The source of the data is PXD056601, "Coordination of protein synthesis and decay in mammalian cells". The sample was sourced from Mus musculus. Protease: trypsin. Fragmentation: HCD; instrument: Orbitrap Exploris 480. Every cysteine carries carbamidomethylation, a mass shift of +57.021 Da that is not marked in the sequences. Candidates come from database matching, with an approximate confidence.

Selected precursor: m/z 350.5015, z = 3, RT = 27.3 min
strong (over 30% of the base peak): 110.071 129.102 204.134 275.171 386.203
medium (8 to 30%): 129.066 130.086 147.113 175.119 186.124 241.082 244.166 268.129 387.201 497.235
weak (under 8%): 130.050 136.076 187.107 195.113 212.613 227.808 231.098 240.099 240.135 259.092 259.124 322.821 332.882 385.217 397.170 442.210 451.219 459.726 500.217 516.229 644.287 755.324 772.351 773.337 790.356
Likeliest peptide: MKEEEQAGK
Confidence: 99%
PTMs: none | Formula: C42H72N12O17S | Precursor error: -3.1 ppm | Matched intensity: 63% | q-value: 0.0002 | Protein's organism: Mus musculus | Measured neutral mass: 1048.483 Da | Residues whose order the peaks leave open: E3-Q6
Interpreted peaks: 129.10 -> y1-H2O; 130.09 -> y1-NH3; 147.11 -> y1; 186.12 -> y2-H2O; 187.11 -> y2-NH3; 204.13 -> y2; 275.17 -> y3; 385.22 -> y4-H2O; 386.20 -> y4-NH3; 451.22 -> y8-NH3^2+; 459.73 -> y8^2+; 500.22 -> b4-H2O; 516.23 -> internal KEEE; 644.29 -> y6-NH3; 772.35 -> y7-H2O; 773.34 -> y7-NH3; 790.36 -> y7